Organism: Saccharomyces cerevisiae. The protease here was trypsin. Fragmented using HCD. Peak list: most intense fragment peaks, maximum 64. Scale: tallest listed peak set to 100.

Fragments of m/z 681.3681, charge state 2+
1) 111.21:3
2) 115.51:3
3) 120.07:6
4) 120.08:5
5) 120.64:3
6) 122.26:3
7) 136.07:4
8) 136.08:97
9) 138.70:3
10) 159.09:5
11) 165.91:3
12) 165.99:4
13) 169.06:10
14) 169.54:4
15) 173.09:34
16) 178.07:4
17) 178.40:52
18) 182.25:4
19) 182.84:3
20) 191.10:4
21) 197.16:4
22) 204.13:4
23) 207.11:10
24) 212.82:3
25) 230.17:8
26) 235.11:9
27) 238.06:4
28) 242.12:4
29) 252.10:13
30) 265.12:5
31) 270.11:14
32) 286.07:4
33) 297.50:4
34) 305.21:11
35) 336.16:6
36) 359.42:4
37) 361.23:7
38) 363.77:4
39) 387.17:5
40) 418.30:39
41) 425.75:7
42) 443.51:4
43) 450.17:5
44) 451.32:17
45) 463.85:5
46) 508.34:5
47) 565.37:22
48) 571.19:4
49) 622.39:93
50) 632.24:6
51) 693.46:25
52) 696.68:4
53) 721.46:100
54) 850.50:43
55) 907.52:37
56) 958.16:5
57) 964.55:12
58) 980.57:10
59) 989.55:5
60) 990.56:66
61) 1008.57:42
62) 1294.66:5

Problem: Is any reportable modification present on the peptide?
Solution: Yes, namely a TMTpro tag on the N-terminus.

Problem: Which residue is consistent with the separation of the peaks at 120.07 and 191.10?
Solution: The residue mass of alanine (A) is 71.04, which matches the gap of 71.03.

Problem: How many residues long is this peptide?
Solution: 10 residues long.

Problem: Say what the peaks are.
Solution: y1 (120.07); y2 (191.10); b1 (418.30); b2 (565.37); b3 (622.39); b4 (721.46); b5 (850.50); b6 (907.52); b7 (1008.57); y2-H2O (173.09); y3-H2O (336.16); b7-H2O (990.56); a4 (693.46); a7 (980.57); int. YA-CO (207.11); int. YA (235.11); int. TY (265.12); F immonium (120.08); Y immonium (136.08); intact tag (305.21)

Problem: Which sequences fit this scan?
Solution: (tmtpro)-LFGVEGTYAT
Probability correct: 0.99

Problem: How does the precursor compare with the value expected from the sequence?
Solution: The calculated m/z comes out at 681.3672, for an error of +1.3 ppm.

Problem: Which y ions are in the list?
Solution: y1 and y2.